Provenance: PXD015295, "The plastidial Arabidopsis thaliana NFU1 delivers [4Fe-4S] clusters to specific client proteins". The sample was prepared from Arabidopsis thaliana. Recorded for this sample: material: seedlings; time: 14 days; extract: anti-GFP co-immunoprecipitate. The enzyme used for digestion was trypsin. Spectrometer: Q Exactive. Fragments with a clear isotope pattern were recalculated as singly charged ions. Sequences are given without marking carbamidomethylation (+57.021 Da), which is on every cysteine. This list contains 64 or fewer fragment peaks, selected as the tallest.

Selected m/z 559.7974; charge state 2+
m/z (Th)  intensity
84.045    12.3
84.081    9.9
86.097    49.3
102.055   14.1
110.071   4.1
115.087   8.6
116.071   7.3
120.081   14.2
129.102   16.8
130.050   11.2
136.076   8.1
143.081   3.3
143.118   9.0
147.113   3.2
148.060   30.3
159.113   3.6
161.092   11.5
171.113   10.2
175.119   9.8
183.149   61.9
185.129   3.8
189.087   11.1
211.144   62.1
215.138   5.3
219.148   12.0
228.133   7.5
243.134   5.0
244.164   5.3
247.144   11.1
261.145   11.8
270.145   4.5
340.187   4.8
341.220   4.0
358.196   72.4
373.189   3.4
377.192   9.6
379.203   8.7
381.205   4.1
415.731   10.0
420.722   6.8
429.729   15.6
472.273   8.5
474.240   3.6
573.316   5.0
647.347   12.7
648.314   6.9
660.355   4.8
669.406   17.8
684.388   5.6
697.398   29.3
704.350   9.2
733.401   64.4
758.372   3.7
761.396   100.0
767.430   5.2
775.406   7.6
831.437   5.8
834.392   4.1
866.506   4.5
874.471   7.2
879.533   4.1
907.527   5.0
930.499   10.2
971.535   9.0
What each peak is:
y1 148.06
y2 261.15
y3 358.20
y7 831.44
y8 930.50
b2 189.09
b6 648.31
b7 761.40
b7(2+) 381.21
b8(2+) 429.73
b9 971.54
y1-H2O 130.05
y2-H2O 243.13
y3-H2O 340.19
y8-CH4SO 866.51
b3-H2O 270.15
b7-CH4SO 697.40
b8-H2O(2+) 420.72
a2 161.09
a7 733.40
internal-GL-CO 143.12
internal-GL 171.11
internal-LP-CO 183.15
internal-LP 211.14
immonium E-H2O 84.05
immonium L/I 86.10
immonium E 102.06
Interpretation: TSVM(+15.99)RGLPLE (confident)
Mods: oxidation on M4
Calculated monoisotopic mass: 1117.5801 Da
Precursor error: +0.1 ppm
Explained intensity: 70%
Backbone bonds with an ion: 6 of 9
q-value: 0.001
Protein: 12S seed storage protein CRB (CRB, P15456)
Cleavage: one end was not made by the enzyme
Residues whose order the peaks leave open: T1-S2, M4-G6